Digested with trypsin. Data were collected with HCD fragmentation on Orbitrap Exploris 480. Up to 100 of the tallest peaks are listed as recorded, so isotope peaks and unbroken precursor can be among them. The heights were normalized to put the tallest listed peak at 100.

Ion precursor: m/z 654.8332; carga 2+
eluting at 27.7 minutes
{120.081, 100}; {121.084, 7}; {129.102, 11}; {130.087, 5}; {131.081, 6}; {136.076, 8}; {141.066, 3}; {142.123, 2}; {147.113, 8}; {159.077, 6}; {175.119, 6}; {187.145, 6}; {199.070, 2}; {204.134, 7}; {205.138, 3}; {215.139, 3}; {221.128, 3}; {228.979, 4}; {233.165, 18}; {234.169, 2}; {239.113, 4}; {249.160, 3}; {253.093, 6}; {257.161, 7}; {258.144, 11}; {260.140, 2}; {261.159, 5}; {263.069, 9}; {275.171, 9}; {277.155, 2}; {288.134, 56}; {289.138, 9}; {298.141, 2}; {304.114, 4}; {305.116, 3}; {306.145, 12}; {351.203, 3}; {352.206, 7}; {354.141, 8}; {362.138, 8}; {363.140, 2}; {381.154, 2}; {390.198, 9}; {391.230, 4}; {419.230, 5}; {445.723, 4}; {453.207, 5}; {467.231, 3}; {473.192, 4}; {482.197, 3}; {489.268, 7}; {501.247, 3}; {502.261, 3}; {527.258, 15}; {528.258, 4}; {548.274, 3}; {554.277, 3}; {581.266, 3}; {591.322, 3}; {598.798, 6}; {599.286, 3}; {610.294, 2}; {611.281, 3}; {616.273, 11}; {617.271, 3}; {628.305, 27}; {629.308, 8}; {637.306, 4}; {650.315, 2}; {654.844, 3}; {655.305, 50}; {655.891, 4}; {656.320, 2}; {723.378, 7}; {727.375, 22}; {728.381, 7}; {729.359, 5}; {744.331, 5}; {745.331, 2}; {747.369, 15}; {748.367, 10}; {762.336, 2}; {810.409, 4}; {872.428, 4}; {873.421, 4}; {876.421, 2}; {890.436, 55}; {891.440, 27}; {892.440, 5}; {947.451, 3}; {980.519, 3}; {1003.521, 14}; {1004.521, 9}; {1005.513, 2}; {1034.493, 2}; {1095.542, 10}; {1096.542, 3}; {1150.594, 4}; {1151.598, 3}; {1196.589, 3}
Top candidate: GTFIYVTHDQK 99%
Modified residues: none | Precursor mass error: +0.6 ppm
Explained peaks: 120.081: F immonium | 288.134: b3-H2O | 890.436: y7 | 628.305: y5 | 891.440: y7 iso1 | 727.375: y6 | 233.165: int. FI-CO | 527.258: y4 | 1003.521: y8 | 306.145: b3 | 129.102: y1-H2O | 258.144: y2-NH3 | 390.198: y3 | 275.171: y2 | 1004.521: y8 iso1 | 289.138: b3-H2O iso1 | 147.113: y1 | 136.076: Y immonium | 354.141: int. THD | 629.308: y5 iso1 | 121.084: F immonium iso1 | 728.381: y6 iso1 | 257.161: y2-H2O | 253.093: int. HD | 131.081: a2 | 159.077: b2 | 261.159: int. FI | 892.440: y7 iso2 | 419.230: b4 | 130.087: y1-NH3 | 453.207: int. VTHD | 872.428: y7-H2O | 1150.594: y9 | 528.258: y4 iso1 | 445.723: y7²⁺ | 239.113: int. TH | 141.066: b2-H2O | 502.261: y8²⁺ | 611.281: y5-NH3 | 1151.598: y9 iso1 | 482.197: int. THDQ | 249.160: int. IY-CO | 501.247: int. YVTH | 277.155: int. IY | 610.294: y5-H2O | 234.169: int. FI-CO iso1 | 1034.493: b9 | 381.154: int. HDQ
Likely interfering peptide: M[Oxidation]DVAEPPYDQK/2 at m/z 654.79, with 263.069: b2 | 362.138: b3 | 650.315: y5 | 747.369: y6 | 947.451: y8